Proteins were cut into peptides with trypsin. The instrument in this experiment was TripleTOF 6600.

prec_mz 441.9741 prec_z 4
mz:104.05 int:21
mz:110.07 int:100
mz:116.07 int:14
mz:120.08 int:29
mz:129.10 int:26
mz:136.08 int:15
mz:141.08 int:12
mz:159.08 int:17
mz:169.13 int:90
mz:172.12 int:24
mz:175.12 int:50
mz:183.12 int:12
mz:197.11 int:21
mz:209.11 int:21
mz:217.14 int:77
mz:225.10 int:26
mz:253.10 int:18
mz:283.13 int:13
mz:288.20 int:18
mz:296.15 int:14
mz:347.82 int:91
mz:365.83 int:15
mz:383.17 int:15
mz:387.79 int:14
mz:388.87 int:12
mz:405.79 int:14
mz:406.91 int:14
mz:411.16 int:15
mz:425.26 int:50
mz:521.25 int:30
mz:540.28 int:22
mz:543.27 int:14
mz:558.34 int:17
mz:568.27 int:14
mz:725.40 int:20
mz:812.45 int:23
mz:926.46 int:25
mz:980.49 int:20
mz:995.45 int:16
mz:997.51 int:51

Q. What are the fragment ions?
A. 104.05 (imm(M)); 110.07 (imm(H)); 175.12 (y1); 217.14 (a2); 288.20 (y2); 411.16 (internal-DASH); 425.26 (y3); 540.28 (y4); 725.40 (y6); 812.45 (y7); 926.46 (y8); 980.49 (y9-NH3); 997.51 (y9)

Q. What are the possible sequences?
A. LMIDASHANSGKDHIR, probability 0.99